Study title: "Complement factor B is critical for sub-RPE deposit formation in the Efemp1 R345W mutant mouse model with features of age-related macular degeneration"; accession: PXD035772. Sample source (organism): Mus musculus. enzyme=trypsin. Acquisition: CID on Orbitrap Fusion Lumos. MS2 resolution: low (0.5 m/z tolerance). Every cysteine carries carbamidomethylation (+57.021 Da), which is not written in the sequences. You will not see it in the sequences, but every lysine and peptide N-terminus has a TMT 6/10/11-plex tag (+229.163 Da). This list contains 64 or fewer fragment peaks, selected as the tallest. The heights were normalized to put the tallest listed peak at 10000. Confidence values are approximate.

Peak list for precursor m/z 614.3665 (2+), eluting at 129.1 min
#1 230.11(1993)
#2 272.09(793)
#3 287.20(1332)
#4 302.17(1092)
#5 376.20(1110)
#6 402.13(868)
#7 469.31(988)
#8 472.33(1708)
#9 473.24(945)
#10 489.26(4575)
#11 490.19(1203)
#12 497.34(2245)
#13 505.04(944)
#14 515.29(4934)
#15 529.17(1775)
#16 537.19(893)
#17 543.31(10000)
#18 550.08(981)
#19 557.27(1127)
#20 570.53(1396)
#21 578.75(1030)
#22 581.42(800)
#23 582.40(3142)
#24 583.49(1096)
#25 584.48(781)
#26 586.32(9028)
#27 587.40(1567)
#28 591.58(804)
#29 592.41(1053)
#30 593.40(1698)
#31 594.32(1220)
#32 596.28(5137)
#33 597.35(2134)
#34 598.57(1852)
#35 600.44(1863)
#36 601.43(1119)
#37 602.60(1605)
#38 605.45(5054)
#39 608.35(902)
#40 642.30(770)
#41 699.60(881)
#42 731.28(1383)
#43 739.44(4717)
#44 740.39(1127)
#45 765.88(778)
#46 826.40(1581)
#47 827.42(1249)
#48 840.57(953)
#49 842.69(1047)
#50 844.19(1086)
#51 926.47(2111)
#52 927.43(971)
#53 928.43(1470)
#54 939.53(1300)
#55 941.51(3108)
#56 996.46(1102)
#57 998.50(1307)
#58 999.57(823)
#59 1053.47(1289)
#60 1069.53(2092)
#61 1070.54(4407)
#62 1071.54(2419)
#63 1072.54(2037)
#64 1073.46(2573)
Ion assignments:
* 402.13 = y4
* 489.26 = y5
* 731.28 = y7
* 941.51 = y9
* 287.20 = b1
* 497.34 = b3
* 739.44 = b5
* 826.40 = b6
* 939.53 = b7
* 272.09 = y3-NH3
* 592.41 = b4-H2O
* 469.31 = a3
* 582.40 = a4
* 605.45 = precursor-H2O(2+)
* 490.19 = y5 M+1
* 740.39 = b5 M+1
Candidate peptides:
  GPLLESLGGR: firm, 99%
Intensity explained: 27%
Cleavages seen: 5 of 9
Stretches of unproven order: P2-L3, L4-E5, G8-R10